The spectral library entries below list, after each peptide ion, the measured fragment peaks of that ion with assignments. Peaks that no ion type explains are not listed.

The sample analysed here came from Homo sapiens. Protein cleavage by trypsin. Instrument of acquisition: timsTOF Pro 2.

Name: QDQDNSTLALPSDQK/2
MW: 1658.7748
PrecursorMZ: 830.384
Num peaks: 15
428.18 4 internal PSDQ
574.28 100 y5
671.22 8 b6-NH3
687.36 31 y6
758.41 18 y7
871.49 18 y8
885.37 11 b8-NH3
902.38 17 b8
956.39 24 b9-NH3
972.54 8 y9
973.43 4 b9
1059.55 13 y10
1069.46 8 b10-NH3
1086.52 5 b10
1416.71 4 y13
Estimated confidence: 99%